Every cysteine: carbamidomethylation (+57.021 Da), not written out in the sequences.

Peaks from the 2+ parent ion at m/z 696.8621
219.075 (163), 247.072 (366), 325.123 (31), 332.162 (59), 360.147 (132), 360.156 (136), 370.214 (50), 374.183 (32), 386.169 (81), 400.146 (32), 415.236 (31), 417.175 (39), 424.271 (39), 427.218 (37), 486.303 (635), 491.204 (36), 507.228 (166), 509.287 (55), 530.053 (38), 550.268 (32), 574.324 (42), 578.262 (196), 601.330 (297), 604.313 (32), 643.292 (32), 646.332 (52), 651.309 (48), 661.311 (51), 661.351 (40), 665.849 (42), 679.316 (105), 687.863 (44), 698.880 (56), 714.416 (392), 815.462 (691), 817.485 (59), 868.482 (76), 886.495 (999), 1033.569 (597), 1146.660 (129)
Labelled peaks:
486.303	y4
601.330	y5 +D
714.416	y6 +L
815.462	y7 +T
886.495	y8 +A
1033.569	y9 +F
1146.660	y10 +L
247.072	b2 +DM
360.156	b3 +L
507.228	b4 +F
578.262	b5 +A
679.316	b6 +T
868.482	y8-H2O
661.311	b6-H2O
332.162	a3
550.268	a5
687.863	p-H2O 2+
427.218	internal TLDP
Plausible peptides:
1. DMLFATLDPTLR	99%
Modifications: none; Chemical formula: C62H101N15O19S; Precursor error: -1.6 ppm; Cleavages seen: 7 of 11; Taxon: Caulobacter vibrioides; Measured neutral mass: 1391.710 Da

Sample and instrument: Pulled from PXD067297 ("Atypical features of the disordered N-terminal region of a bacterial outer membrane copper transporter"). Sample from Caulobacter vibrioides NA1000. Recorded for this sample: strain: NA1000; medium: PYE. Digestion: trypsin. Note that the instrument was timsTOF Pro.